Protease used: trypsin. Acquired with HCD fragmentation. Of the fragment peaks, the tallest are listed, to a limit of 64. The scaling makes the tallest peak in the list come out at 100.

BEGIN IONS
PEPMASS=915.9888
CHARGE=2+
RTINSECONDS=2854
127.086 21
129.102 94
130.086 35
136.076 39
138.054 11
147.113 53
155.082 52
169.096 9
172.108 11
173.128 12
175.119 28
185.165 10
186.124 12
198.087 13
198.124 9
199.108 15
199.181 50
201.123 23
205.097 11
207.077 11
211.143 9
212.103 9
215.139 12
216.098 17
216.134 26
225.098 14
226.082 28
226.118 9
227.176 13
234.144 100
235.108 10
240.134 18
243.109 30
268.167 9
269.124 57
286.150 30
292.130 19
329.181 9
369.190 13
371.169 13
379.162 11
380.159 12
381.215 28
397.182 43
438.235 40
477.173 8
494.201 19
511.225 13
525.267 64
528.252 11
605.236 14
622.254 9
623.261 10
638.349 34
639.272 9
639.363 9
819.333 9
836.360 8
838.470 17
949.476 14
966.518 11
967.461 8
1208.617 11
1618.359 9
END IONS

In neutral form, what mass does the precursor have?
The m/z less the proton mass (1.00728), all multiplied by 2, is 1829.963 Da.

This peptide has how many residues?
Length: 17 residues.

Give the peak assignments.
- y1, 147.113
- y2, 234.144
- y3, 381.215
- y4, 438.235
- y5, 525.267
- y6, 638.349
- y8, 838.470
- y9, 966.518
- y11, 1208.617
- b2, 227.176
- y1-H2O, 129.102
- y1-NH3, 130.086
- y2-H2O, 216.134
- a2, 199.181
- int LPG, 268.167
- int PGN, 269.124
- int SGF, 292.130
- int QSI, 329.181
- int QNQ, 371.169
- int SGFS, 379.162
- int PGNQ, 397.182
- int PGNQN, 511.225

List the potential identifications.
LLPGNQNQQSILSGFSK (high, 99%)

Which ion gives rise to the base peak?
That's y2 at m/z 234.144, in other words the last 2 residues (SK), charge 1+.

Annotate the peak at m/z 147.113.
m/z 147.113 is labelled y1, which refers to the last residue (K), charge 1+.

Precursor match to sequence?
Theoretical m/z = 915.9891, thus error = -0.3 ppm.

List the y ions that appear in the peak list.
y1, y2, y3, y4, y5, y6, y8, y9 and y11.